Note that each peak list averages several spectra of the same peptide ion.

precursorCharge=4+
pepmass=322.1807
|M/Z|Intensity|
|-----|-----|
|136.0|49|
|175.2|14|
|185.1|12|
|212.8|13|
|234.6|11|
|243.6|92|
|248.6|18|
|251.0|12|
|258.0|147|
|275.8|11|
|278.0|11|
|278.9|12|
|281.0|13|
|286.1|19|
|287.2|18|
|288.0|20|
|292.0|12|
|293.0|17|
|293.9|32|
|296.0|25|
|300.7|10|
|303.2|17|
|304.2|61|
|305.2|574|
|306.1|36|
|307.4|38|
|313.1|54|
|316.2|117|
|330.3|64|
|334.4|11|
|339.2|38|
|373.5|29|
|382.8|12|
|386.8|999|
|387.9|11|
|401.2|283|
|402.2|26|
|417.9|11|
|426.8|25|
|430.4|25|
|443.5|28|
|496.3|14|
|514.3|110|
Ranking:
#1 REDLYLHIAR (0.99)
PTMs: none
Bonds covered: 3 of 9
Source protein: Ribosome biogenesis protein brx1 (brx1, Q9HGL6)
Position in protein: 106-115
Protein's organism: Schizosaccharomyces pombe
Order taken from the database: R1-D3, L6-R10
Marked peaks: 386.8: y6++ | 305.2: y5++ | 401.2: b3 | 258.0: b4++ or a2 | 514.3: b4 | 136.0: imm Y | 339.2: b5++ | 443.5: y7++ | 402.2: b3 13C

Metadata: Sample: Schizosaccharomyces pombe. Precursors were fragmented using CID. Fragments were measured at unit resolution, so match them within 0.5 m/z.